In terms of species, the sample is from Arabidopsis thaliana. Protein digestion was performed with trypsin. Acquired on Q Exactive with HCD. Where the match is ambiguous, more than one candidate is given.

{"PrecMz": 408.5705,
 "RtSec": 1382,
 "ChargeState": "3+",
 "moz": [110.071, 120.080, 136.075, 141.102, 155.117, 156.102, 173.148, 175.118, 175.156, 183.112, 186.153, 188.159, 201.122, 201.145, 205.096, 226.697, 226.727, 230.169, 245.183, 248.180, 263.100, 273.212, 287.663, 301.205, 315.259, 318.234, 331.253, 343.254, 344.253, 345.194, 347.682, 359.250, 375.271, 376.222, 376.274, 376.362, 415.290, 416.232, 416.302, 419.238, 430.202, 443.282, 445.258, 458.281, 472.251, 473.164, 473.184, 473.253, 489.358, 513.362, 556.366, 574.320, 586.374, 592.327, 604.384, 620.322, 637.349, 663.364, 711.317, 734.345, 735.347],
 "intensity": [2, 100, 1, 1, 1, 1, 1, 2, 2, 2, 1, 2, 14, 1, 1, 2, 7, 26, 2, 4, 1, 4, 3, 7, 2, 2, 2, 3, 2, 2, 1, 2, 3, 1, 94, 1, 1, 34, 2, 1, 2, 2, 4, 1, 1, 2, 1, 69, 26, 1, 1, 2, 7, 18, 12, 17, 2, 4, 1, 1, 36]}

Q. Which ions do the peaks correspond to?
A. immonium F = 120.080, GF internal = 205.096, tag ion = 230.169, y2++ = 245.183, FD internal = 263.100, a1+ = 273.212, b1+ = 301.205, y1-NH3+ = 359.250, y1+ = 376.274, b2+ = 416.232, a3+ = 445.258, b3+ = 473.253, y2+ = 489.358, y3-H2O+ = 586.374, a4+ = 592.327, y3+ = 604.384, b4+ = 620.322, b5+ = 735.347

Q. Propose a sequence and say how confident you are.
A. [TMT6plex]-ADGFDLK[TMT6plex] [confident]

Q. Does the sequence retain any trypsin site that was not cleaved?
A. No, none.

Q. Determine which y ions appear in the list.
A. y1, y2 and y3.

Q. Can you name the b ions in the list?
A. b1, b2, b3, b4 and b5.

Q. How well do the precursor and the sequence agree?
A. m/z (calc) = 408.5727; error = -5.4 ppm.